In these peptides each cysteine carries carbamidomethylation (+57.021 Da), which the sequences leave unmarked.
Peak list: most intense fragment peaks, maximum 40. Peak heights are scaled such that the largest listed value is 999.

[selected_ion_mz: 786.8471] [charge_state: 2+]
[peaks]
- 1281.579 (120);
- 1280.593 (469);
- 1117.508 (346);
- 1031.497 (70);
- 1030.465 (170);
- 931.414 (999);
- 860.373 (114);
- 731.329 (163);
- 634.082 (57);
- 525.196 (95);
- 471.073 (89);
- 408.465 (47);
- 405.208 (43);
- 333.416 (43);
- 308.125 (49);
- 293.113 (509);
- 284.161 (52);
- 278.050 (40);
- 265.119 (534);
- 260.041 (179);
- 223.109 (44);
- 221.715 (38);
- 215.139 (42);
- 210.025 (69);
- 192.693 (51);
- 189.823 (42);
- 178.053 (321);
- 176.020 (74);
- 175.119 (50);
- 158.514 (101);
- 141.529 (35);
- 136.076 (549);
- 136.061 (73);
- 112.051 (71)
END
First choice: YEYSVAEYYTER
Reliability: 99%
Molecular formula: C72H97N15O25; Calculated mass: 1571.6780 Da; Mass error: +1.0 ppm; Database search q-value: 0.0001; Protein's organism: Escherichia coli; Neutral mass: 1571.680 Da
Ion assignments: y_1 = 175.119 | y_3 = 405.208 | y_5 = 731.329 | y_6 = 860.373 | y_7 = 931.414 | y_8 = 1030.465 | y_9 = 1117.508 | y_10 = 1280.593 | b_2 = 293.113 | b_4-H2O = 525.196 | a_2 = 265.119 | Y immonium = 136.076

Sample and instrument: Taxonomy: Escherichia coli. Sample conditions: strain: chi1488 (minicell-producing); material: minicells (cell poles); extract: anti-GFP pull-down of MS2-GFP-bound RNA, on-bead tryptic digest. Protease for the digest: trypsin. These spectra were measured on Q Exactive Plus. Fragment m/z values are singly charged equivalents where a charge could be assigned, and as recorded otherwise.